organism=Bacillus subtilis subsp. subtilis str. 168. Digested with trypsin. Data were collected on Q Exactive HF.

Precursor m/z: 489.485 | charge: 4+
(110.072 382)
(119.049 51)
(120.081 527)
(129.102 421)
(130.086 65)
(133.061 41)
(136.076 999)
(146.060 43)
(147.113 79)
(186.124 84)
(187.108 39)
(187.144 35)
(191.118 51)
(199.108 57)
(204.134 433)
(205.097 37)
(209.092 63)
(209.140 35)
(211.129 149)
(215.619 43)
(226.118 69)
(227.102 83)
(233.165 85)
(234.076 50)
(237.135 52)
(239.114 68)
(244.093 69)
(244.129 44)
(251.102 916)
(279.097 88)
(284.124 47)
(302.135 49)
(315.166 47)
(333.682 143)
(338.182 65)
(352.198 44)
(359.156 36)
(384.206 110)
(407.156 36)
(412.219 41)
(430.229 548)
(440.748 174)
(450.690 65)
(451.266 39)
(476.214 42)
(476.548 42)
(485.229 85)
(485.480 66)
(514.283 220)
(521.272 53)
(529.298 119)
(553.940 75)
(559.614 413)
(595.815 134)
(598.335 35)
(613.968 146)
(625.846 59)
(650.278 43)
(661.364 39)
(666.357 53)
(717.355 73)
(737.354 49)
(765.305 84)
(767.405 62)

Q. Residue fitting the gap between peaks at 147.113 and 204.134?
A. For a gap of 57.021, the match is glycine (G), with residue mass 57.021.

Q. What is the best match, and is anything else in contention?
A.
1. N[Deamidated]YDKDQYFLTHVPEGK | 98%

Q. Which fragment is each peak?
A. imm(H) 110.072; imm(F) 120.081; y1-18 129.102; y1-17 130.086; imm(Y) 136.076; y1 147.113; y2-18 186.124; y2-17 187.108; PE-28 internal 199.108; y2 204.134; PE-18 internal 209.092; HV-28 internal 209.140; y4^2 215.619; PE internal 227.102; HV internal 237.135; TH internal 239.114; DQ internal 244.093; DK internal 244.129; a2 251.102; b2 279.097; PEG internal 284.124; y3-18 315.166; y6^2 333.682; THV internal 338.182; LTH internal 352.198; DKD internal 359.156; y7^2 384.206; DQY internal 407.156; y4-18 412.219; y4 430.229; y8^2 440.748; LTHV internal 451.266; b11^3 476.214; b11^3 isotope 476.548; precursor-17^4 485.229; precursor-17^4 isotope 485.480; y9^2 514.283; y13^3 521.272; y5 529.298; y14^3 559.614; y10^2 595.815; y15^3 613.968; y6 666.357; y12^2 717.355; b6 765.305; y7 767.405

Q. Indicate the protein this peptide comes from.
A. ATP-dependent zinc metalloprotease FtsH (ftsH, P37476), residues 69 to 84.